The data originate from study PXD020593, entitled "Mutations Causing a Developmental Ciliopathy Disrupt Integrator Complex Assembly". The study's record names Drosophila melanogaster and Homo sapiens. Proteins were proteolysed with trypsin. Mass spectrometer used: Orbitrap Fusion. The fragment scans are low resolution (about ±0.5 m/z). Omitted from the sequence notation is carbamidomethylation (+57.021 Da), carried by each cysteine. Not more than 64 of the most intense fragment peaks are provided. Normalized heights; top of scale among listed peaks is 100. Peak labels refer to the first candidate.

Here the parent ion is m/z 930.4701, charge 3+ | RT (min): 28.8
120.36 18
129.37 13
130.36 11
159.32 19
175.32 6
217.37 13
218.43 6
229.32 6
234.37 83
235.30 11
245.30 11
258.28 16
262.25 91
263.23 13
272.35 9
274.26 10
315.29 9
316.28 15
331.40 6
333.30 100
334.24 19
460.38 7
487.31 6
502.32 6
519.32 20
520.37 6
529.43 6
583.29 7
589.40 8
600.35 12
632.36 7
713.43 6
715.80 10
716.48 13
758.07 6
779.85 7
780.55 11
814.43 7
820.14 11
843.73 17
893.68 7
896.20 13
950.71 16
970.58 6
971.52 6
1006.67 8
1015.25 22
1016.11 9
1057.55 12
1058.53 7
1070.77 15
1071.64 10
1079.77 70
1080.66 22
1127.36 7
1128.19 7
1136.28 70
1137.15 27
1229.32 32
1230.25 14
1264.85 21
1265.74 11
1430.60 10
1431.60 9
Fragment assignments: y3 +LAK 331.40, y4 +E 460.38, y5 +E 589.40, y9 1057.55, y9 2+ 529.43, y12 +PFE 1430.60, y12 2+ 715.80, y13 2+ +K 779.85, y15 2+ +NI 893.68, y16 2+ +N 950.71, y17 2+ +E 1015.25, y18 2+ +E 1079.77, y19 2+ +I 1136.28, y19 3+ 758.07, y20 2+ +W 1229.32, y20 3+ 820.14, y21 2+ +A 1264.85, y21 3+ 843.73, b2 +NF 262.25, b3 +A 333.30, b4 +W 519.32, b5 +I 632.36, y18-H2O 2+ 1070.77, y19-H2O 2+ 1127.36, b2-NH3 245.30, b3-H2O 315.29, b3-NH3 316.28, b4-NH3 502.32, a2 234.37, imm. F 120.36, imm. W 159.32, b4 M+1 520.37, y9 M+1 1058.53, y12 M+1 1431.60
Proposed peptides: {"NFAWIEENNIKPFEGPWKEELAK": "99%"}
Monoisotopic mass: 2788.3861 Da; Explained intensity: 70%; Protein match: Cytokine-like nuclear factor N-PAC (Ndf, Q8T079); Species: Drosophila melanogaster; Neutral mass: 2788.388 Da; Residues whose order the peaks leave open: N1-F2, N9-I10, P12-E14, G15-K18, L21-K23